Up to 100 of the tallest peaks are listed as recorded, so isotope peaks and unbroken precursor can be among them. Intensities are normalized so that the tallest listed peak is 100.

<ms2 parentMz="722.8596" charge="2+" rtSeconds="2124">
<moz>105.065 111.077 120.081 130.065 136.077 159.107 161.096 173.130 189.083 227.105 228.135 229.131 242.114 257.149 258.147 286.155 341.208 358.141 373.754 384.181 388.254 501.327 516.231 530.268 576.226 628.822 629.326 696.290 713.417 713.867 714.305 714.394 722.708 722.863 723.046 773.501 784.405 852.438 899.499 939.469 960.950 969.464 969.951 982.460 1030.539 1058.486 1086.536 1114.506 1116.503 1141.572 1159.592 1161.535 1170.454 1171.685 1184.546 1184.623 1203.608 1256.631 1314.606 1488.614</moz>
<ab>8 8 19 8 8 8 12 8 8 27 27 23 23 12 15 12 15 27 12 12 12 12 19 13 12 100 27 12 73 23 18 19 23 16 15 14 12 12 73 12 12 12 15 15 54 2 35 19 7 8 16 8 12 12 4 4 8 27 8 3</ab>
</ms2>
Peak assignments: 388.254 = y3+ +IQK, 713.417 = y6+ +PDI, 899.499 = y7+ +W, 1030.539 = y8+ +M, 1159.592 = y9+ +E, 1256.631 = y10+ +P, 628.822 = y10++, 189.083 = b2+ +ST, 1141.572 = y9-H2O+, 258.147 = a3+, 722.863 = precursor++, 358.141 = PEM internal, 629.326 = y10++ 13C
Candidate: STPEMWPDIIQK, 0.95 or STPEMWPDLIQK, 0.05
Elemental formula: C65H101N15O20S
Mass error: -1.5 ppm
Explained intensity: 42%
Cleavages seen: 6 of 11
Measured neutral mass: 1443.705 Da
Stretches of unproven order: S1-T2, P7-I9, I10-K12

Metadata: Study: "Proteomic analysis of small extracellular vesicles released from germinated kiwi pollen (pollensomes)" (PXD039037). Sample organism: Actinidia chinensis. The sample: material: extracellular vesicles from pollen; treatment: germinated pollen; medium: germination medium (10% sucrose, boric acid, calcium nitrate). Proteolysis was carried out with trypsin. The peptides were measured on TripleTOF 6600.